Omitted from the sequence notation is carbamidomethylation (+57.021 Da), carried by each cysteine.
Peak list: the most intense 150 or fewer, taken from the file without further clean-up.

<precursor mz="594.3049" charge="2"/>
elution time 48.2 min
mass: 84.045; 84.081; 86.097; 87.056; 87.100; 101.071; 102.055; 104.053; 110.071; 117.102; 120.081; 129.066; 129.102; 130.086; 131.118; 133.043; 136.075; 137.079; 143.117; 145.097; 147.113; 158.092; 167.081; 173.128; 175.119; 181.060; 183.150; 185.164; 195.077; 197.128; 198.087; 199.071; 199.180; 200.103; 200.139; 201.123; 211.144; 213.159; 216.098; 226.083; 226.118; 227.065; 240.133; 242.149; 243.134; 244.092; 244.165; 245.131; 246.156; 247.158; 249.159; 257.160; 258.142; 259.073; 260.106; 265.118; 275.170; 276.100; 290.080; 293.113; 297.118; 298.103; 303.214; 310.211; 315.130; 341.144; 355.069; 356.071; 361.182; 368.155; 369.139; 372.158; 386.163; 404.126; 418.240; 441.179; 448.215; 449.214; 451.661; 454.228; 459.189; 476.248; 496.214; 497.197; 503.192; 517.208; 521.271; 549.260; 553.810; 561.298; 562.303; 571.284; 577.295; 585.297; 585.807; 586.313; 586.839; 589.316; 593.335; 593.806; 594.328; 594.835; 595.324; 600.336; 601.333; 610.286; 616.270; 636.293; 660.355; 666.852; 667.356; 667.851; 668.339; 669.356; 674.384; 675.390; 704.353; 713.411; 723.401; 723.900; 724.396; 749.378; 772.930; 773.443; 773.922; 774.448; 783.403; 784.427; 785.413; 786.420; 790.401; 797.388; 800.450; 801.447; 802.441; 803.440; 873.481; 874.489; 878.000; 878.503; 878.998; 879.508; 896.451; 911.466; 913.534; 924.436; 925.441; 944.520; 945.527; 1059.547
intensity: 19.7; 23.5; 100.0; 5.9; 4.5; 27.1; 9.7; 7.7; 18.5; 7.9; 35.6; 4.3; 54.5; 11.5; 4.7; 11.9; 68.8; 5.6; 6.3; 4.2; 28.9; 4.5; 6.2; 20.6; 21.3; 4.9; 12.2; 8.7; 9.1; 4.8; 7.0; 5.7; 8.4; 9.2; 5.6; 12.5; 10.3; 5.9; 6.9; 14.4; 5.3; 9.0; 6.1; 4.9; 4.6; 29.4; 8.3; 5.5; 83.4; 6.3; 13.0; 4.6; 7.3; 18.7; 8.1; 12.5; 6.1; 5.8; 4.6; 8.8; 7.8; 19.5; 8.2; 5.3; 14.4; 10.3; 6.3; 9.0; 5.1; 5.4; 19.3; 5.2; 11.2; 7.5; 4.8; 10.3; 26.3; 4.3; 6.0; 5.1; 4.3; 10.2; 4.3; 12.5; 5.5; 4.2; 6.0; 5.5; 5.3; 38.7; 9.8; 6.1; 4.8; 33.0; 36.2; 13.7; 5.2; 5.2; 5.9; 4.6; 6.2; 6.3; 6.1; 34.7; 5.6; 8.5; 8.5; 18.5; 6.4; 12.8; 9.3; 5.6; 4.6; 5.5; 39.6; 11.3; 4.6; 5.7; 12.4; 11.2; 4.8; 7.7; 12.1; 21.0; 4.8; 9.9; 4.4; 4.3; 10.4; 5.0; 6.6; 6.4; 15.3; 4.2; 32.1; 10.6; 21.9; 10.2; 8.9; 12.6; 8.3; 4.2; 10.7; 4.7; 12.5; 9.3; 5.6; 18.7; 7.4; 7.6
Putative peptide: QDAAQLLSDAR, near certain, 99%
Modifications: none; Molecular formula: C48H82N16O19; Calculated monoisotopic mass: 1186.5942 Da; Precursor error: +0.9 ppm; Organism: Nasonia vitripennis; Measured neutral mass: 1186.595 Da
Identified fragments:
y1	175.119
y2	246.156
y3	361.182
y4	448.215
y5	561.298
y6	674.384
y7	802.441
y8	873.481
y9	944.520
y10	1059.547
b2	244.092
b3	315.130
b4	386.163
y1-NH3	158.092
y7-H2O	784.427
y7-NH3	785.413
y10-H2O++	521.271
b2-H2O	226.083
b2-NH3	227.065
b3-H2O	297.118
b3-NH3	298.103
b4-H2O	368.155
b4-NH3	369.139
b5-H2O	496.214
b5-NH3	497.197
b6-NH3	610.286
b9-H2O	924.436
a1	101.071
a2	216.098
prec-H2O++	585.297
int(LS-CO)	173.128
int(AQ)	200.103
int(LS)	201.123
int(QL)	242.149
Imm-Q-NH3	84.045
Imm-L/I	86.097
Imm-L/I M+1	87.100
y2 M+1	247.158
y4 M+1	449.214
y5 M+1	562.303
y6 M+1	675.390
y7-NH3 M+1	786.420
y7 M+1	803.440
y8 M+1	874.489
b9-H2O M+1	925.441
y9 M+1	945.527

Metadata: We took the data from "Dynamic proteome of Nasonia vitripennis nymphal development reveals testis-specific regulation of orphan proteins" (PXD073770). Sample organism: Nasonia vitripennis. The proteins had been digested by trypsin. The mass spectrometer used for acquisition was Q Exactive HF.